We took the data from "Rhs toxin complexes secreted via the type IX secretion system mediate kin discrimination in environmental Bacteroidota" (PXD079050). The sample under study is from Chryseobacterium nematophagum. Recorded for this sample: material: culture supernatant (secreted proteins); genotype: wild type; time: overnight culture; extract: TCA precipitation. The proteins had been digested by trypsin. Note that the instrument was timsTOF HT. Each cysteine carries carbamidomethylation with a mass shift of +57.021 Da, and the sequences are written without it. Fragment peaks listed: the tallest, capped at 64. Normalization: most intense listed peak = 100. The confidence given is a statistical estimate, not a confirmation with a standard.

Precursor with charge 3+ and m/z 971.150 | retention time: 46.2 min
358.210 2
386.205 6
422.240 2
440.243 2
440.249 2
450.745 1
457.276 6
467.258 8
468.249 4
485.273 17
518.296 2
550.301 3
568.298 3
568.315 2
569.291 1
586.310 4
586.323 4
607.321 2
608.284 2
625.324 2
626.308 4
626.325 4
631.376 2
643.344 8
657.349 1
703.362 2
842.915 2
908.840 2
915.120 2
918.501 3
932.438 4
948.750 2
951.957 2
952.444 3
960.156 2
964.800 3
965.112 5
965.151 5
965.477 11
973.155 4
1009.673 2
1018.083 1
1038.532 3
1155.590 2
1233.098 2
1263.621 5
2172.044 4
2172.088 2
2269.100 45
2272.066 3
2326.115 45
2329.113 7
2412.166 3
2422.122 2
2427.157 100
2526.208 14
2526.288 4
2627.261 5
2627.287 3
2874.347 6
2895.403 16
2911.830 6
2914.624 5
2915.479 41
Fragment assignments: 518.296 y5, 631.376 y6, 1038.532 y9, 842.915 y14++, 951.957 y16++, 2172.044 y19, 2269.100 y20, 2326.115 y21, 2427.157 y22, 1263.621 y23++, 2627.261 y24, 386.205 b4, 485.273 b5, 586.323 b6, 643.344 b7, 1233.098 b23++, 358.210 y3-H2O, 467.258 b5-H2O, 468.249 b5-NH3, 568.315 b6-H2O, 569.291 b6-NH3, 457.276 a5, 965.151 precursor-H2O+++, 965.477 precursor-NH3+++
Peptide matches:
- IGNTVTGPPTAMSPEEYKEFMLAAQTK (fairly confident, 90%)
Modifications: none
Chemical formula: C128H203N31O42S2
Monoisotopic mass: 2910.4143 Da
Backbone bonds with an ion: 12 of 26
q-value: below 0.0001
Protein match: Cell surface protein SprA (sprA, A0A3M7TB84)
Precursor neutral mass: 2910.428 Da
Stretches of unproven order: I1-N3, P9-A11, M12-S13, P14-K18, E19-M21, A24-K27